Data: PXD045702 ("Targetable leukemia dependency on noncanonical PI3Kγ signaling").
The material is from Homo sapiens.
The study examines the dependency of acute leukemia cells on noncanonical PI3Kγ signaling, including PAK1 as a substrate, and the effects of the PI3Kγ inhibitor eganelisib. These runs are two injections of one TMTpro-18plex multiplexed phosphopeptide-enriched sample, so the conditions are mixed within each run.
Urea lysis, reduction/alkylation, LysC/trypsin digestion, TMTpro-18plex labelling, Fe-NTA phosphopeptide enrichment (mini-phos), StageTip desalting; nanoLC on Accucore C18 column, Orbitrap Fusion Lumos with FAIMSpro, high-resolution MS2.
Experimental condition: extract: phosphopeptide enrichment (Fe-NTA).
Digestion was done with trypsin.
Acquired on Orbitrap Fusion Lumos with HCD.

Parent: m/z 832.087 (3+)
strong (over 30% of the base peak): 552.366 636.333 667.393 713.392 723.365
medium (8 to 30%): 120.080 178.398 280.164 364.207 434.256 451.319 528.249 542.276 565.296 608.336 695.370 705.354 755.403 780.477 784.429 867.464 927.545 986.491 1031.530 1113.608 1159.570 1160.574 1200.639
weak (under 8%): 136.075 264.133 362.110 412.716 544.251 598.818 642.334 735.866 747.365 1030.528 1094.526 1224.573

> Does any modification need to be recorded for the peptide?
Yes, it is modified: a TMTpro tag on the N-terminus, phosphorylation on S7 and a TMTpro tag on K17.

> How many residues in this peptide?
Number of residues: 17.

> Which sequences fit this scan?
(+304.21)-EMASPPS(+79.97)PLSGEFLDTK(+304.21) (prob. 98%)

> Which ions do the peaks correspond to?
y1 = 451.32, y2 = 552.37, y3 = 667.39, y4 = 780.48, y5 = 927.55, y7 = 1113.61, y8 = 1200.64, b1 = 434.26, b2 = 565.30, b3 = 636.33, b4 = 723.37, b4-H2O = 705.35, b7-H3PO4 = 986.49, a3 = 608.34, a4 = 695.37, int PPS(+79.97) = 362.11, F immonium = 120.08